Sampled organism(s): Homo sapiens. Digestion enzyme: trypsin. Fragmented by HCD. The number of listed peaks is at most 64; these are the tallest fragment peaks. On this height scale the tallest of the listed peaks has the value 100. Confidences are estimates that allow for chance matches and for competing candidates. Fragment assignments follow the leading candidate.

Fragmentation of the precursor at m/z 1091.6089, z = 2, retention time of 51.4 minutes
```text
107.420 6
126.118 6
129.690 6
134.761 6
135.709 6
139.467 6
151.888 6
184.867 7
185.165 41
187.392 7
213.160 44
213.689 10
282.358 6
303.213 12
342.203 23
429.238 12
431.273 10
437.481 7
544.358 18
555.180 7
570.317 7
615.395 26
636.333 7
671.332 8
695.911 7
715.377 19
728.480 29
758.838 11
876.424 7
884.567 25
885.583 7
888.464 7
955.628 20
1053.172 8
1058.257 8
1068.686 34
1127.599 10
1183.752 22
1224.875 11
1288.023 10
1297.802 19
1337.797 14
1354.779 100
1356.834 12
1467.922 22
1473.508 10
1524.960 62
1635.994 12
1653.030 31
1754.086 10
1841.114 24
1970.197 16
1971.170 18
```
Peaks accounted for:
- y2, 303.213
- y3, 431.273
- y4, 544.358
- y5, 615.395
- y6, 728.480
- y8, 884.567
- y10, 1068.686
- y13, 1354.779
- b2, 213.160
- b3, 342.203
- b4, 429.238
- a2, 185.165
Proposed peptides: {"VIESTQGLGNDLAGVLALQRK": 0.99}
Calculated monoisotopic mass: 2181.2117 Da; Matched intensity: 42%; Cleavages seen: 11 of 20; Protein: Spectrin beta chain, non-erythrocytic 2 (SPTBN2, O15020); Observed mass: 2181.203 Da